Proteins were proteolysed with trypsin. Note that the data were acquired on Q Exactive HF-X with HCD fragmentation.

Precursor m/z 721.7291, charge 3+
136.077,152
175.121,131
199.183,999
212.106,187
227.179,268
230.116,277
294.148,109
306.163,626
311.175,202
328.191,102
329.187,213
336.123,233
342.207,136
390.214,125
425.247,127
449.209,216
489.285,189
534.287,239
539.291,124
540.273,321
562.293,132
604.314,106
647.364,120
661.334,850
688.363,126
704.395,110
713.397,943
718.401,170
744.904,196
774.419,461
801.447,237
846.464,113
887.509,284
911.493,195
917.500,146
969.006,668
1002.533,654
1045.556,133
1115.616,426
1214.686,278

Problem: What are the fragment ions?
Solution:
- y1, 175.12
- y2, 306.16
- y5, 647.36
- y6, 718.40
- y7, 846.46
- y8, 917.50
- y9, 1045.56
- y12++, 688.36
- y13++, 744.90
- y14++, 801.45
- y16++, 911.49
- y17++, 969.01
- b2, 227.18
- b3, 342.21
- b5, 562.29
- a2, 199.18
- internal DGY, 336.12
- internal IDGY, 449.21
- imm. Y, 136.08

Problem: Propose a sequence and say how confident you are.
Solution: LIDGYLLSDKQAQAILDMR (99%)
Likely co-fragmented peptide: QTVIDLLGDVSQR/2 at m/z 722.40, with b2 230.12, b3 329.19, y3 390.21, y4 489.29, y5 604.31, y6 661.33, y7 774.42, y8 887.51, y9 1002.53, y10 1115.62, y11 1214.69